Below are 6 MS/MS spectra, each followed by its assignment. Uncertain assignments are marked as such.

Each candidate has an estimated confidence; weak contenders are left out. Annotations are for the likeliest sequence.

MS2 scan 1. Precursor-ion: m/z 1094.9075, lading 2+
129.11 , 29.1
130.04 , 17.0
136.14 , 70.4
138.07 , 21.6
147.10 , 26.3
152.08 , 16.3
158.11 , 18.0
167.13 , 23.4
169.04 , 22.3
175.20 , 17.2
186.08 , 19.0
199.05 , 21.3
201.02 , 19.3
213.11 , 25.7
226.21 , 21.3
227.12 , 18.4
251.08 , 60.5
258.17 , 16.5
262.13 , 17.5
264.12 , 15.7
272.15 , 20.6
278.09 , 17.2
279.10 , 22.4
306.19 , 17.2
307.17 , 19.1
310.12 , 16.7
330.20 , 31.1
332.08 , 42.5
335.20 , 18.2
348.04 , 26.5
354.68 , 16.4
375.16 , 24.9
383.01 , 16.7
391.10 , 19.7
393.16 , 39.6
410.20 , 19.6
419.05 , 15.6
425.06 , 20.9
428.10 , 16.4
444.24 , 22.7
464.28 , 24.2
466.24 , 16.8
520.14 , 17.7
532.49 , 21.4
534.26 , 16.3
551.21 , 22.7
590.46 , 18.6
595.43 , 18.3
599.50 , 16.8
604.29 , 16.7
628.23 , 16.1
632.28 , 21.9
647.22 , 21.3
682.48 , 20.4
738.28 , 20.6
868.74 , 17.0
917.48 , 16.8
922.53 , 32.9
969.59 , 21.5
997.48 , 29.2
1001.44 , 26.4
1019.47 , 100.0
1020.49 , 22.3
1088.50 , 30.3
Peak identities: [(147.10, "y1 +K"), (262.13, "y2 +D"), (391.10, "y3 +E"), (520.14, "y4 +E"), (738.28, "y6 +SM"), (922.53, "y8 +PS"), (1019.47, "y9 +P"), (279.10, "b2 +DY"), (393.16, "b3 +N"), (464.28, "b4 +A"), (551.21, "b5 +S"), (129.11, "y1-H2O"), (1001.44, "y9-H2O"), (1088.50, "y10-H3PO4"), (375.16, "b3-H2O"), (534.26, "b5-NH3"), (604.29, "b6-H2O"), (251.08, "a2"), (136.14, "imm Y"), (1020.49, "y9 isotope")]
Proposed sequence: DYNASAS[+79.9663]TIS[+79.9663]PPSSMEEDK [45%] / DYNASAST[+79.9663]IS[+79.9663]PPSSMEEDK [35%] / DYNAS[+79.9663]ASTIS[+79.9663]PPSSMEEDK [10%]
The doubt is over which residue is modified.
Precursor neutral mass: 2187.800 Da

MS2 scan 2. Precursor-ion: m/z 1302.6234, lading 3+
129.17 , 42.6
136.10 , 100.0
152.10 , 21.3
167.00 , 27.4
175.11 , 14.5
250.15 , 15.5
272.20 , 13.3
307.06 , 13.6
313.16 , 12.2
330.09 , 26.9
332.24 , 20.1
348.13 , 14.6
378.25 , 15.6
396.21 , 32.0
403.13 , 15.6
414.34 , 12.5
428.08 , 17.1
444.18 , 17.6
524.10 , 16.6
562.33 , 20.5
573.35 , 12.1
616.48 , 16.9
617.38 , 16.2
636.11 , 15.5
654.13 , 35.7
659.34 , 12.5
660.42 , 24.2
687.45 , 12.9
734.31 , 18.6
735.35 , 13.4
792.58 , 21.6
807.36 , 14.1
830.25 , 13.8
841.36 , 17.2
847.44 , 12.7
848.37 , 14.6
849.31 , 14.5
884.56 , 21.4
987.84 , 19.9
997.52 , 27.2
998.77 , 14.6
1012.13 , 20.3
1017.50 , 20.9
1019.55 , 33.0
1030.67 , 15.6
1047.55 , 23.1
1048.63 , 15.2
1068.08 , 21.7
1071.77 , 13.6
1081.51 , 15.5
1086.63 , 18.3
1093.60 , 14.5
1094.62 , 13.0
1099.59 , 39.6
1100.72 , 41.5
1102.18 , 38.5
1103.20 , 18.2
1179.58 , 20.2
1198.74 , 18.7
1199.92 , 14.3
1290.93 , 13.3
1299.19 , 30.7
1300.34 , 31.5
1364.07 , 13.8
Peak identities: no ion series assigned
Proposed sequence: no confident match
Precursor neutral mass: 3904.848 Da

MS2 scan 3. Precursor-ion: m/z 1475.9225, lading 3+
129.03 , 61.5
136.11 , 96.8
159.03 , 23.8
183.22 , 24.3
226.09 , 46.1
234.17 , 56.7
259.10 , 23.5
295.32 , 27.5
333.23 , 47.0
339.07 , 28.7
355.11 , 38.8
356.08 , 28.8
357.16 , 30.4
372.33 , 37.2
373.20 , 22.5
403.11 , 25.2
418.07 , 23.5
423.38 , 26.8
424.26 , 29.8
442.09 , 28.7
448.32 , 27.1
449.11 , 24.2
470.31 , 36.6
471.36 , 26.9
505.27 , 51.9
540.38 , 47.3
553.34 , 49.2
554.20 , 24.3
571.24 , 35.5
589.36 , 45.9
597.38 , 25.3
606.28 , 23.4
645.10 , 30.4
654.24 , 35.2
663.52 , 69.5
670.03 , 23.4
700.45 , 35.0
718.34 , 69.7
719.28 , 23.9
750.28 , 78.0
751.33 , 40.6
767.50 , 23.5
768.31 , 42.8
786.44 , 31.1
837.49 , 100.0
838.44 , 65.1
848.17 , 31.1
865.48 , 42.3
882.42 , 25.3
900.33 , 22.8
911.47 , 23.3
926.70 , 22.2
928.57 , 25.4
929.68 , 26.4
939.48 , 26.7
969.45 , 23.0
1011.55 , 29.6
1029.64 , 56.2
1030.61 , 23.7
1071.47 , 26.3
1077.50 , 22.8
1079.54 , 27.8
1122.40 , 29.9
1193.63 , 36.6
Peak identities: no ion series assigned
Proposed sequence: none found
Precursor neutral mass: 4424.746 Da

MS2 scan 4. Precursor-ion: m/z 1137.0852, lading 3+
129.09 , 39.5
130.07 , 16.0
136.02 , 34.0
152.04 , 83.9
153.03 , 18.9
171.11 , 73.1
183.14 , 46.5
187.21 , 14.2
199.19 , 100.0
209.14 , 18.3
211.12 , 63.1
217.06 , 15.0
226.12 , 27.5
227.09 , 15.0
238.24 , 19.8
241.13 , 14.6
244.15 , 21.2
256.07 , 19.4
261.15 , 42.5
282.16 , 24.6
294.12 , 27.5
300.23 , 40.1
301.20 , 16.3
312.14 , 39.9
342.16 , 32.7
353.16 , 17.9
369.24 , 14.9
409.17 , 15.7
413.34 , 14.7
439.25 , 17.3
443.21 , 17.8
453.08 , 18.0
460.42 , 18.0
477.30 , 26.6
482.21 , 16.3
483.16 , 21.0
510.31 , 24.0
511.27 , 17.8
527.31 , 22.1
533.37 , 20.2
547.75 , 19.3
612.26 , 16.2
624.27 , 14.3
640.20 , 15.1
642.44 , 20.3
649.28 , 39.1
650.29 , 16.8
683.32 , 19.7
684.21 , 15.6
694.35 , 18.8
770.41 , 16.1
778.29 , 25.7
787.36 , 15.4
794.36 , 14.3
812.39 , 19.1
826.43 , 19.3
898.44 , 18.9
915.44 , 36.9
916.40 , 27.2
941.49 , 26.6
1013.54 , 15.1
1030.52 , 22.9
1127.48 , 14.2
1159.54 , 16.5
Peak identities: no ion series assigned
Proposed sequence: no peptide assigned
Precursor neutral mass: 3408.234 Da

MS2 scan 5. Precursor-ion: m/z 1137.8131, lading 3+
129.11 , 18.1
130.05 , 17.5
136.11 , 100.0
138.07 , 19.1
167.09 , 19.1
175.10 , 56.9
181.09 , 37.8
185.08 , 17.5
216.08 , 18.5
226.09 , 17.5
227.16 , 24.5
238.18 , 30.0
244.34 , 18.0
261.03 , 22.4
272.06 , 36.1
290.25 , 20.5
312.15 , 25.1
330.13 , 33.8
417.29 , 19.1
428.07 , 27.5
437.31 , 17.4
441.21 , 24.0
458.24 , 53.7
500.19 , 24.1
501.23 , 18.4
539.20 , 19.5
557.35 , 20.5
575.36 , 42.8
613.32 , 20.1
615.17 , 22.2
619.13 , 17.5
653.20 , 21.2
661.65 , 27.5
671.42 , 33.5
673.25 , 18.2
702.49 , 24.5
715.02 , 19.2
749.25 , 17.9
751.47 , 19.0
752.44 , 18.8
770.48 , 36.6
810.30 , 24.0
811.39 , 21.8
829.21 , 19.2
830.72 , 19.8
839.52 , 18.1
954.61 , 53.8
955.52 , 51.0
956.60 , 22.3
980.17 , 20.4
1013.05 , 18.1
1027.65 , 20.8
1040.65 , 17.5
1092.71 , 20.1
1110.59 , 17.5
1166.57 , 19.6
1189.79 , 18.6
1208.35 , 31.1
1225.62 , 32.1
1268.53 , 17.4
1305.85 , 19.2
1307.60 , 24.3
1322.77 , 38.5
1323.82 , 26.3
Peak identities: no ion series assigned
Proposed sequence: no reliable match
Precursor neutral mass: 3410.417 Da

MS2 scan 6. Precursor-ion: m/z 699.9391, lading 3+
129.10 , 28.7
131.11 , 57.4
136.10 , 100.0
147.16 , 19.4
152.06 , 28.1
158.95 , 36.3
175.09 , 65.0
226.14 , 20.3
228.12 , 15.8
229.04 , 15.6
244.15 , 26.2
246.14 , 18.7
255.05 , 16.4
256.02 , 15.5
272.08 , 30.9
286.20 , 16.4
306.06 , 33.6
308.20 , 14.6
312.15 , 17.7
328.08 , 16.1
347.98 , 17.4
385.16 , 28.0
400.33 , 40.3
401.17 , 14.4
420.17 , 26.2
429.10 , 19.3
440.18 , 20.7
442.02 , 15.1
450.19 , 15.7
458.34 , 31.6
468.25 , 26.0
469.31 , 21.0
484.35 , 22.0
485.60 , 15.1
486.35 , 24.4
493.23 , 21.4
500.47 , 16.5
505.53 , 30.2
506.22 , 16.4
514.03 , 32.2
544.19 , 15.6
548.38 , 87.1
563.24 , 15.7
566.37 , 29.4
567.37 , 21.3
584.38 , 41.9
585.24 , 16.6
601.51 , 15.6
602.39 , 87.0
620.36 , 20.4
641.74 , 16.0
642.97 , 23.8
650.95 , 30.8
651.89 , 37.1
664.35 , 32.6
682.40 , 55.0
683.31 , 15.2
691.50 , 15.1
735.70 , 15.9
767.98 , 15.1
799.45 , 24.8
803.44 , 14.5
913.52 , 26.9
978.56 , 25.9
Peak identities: [(175.09, "y1 +R"), (400.33, "y3 +PK"), (682.40, "y5 +DS[+79.9663]"), (735.70, "y12++"), (158.95, "b2 +SA"), (246.14, "b3 +S"), (544.19, "b10++"), (601.51, "b11++ +N"), (286.20, "y2-NH3"), (584.38, "y5-H3PO4"), (799.45, "y7-H3PO4"), (514.03, "y9-H3PO4++"), (642.97, "y11-H3PO4++"), (228.12, "b3-H2O"), (131.11, "a2"), (913.52, "y8-H3PO4 or b17-H3PO4++"), (401.17, "y3 isotope"), (585.24, "y5-H3PO4 isotope"), (683.31, "y5 isotope")]
Proposed sequence: SASS[+79.9663]DTSEELNSQDS[+79.9663]PKR [30%] / SASSDT[+79.9663]SEELNSQDS[+79.9663]PKR [25%] / SASSDTS[+79.9663]EELNSQDS[+79.9663]PKR [20%] / SAS[+79.9663]SDTSEELNSQDS[+79.9663]PKR [10%]
The doubt is over which residue is modified.
Precursor neutral mass: 2096.795 Da

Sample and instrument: In terms of species, the sample is from Mus musculus. Source instrument: Orbitrap Fusion Lumos. Low-resolution MS/MS; allow 0.5 m/z on fragment masses.